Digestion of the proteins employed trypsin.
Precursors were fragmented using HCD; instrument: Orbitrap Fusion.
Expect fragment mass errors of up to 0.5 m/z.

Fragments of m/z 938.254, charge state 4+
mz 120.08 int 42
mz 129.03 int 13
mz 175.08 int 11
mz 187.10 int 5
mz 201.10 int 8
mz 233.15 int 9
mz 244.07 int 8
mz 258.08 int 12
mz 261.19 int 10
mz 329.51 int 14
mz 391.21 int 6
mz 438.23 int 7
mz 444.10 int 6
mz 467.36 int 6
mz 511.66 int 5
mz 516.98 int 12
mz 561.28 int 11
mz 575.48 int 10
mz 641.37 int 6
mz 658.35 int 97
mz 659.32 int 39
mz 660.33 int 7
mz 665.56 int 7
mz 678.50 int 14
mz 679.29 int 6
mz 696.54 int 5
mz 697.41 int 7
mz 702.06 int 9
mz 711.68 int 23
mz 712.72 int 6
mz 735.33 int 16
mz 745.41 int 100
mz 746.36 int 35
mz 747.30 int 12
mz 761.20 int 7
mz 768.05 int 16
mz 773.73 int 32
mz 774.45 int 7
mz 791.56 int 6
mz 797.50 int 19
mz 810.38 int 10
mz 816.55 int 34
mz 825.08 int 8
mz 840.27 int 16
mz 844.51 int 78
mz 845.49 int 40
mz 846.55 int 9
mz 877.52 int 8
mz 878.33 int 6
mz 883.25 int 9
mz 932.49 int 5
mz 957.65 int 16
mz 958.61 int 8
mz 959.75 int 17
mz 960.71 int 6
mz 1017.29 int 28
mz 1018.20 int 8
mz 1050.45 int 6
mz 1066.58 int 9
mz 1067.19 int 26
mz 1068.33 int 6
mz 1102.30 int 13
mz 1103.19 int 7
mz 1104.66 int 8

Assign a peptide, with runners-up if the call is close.
KVPGAIVGAGTVVNEQQLRDVADAGAEFIVSPGLTDR
Conf.: 99%

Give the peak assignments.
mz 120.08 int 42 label imm. F
mz 129.03 int 13 label none
mz 175.08 int 11 label y1
mz 187.10 int 5 label none
mz 201.10 int 8 label none
mz 233.15 int 9 label none
mz 244.07 int 8 label none
mz 258.08 int 12 label none
mz 261.19 int 10 label none
mz 329.51 int 14 label none
mz 391.21 int 6 label y3
mz 438.23 int 7 label none
mz 444.10 int 6 label none
mz 467.36 int 6 label none
mz 511.66 int 5 label none
mz 516.98 int 12 label none
mz 561.28 int 11 label y5
mz 575.48 int 10 label b13²⁺
mz 641.37 int 6 label y6-NH3
mz 658.35 int 97 label y6
mz 659.32 int 39 label y6 M+1
mz 660.33 int 7 label none
mz 665.56 int 7 label b7
mz 678.50 int 14 label b20³⁺
mz 679.29 int 6 label none
mz 696.54 int 5 label none
mz 697.41 int 7 label none
mz 702.06 int 9 label none
mz 711.68 int 23 label b21³⁺
mz 712.72 int 6 label none
mz 735.33 int 16 label b22³⁺
mz 745.41 int 100 label y7
mz 746.36 int 35 label y7 M+1
mz 747.30 int 12 label none
mz 761.20 int 7 label b16²⁺
mz 768.05 int 16 label none
mz 773.73 int 32 label b23³⁺
mz 774.45 int 7 label y15²⁺
mz 791.56 int 6 label none
mz 797.50 int 19 label b24³⁺
mz 810.38 int 10 label none
mz 816.55 int 34 label b25³⁺
mz 825.08 int 8 label b17²⁺
mz 840.27 int 16 label none
mz 844.51 int 78 label y8
mz 845.49 int 40 label y8 M+1
mz 846.55 int 9 label none
mz 877.52 int 8 label none
mz 878.33 int 6 label none
mz 883.25 int 9 label none
mz 932.49 int 5 label none
mz 957.65 int 16 label y9
mz 958.61 int 8 label y9 M+1
mz 959.75 int 17 label b19²⁺
mz 960.71 int 6 label none
mz 1017.29 int 28 label b20²⁺
mz 1018.20 int 8 label none
mz 1050.45 int 6 label none
mz 1066.58 int 9 label b21²⁺
mz 1067.19 int 26 label none
mz 1068.33 int 6 label none
mz 1102.30 int 13 label b22²⁺
mz 1103.19 int 7 label none
mz 1104.66 int 8 label y10

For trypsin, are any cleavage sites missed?
2, located after K1 and R19.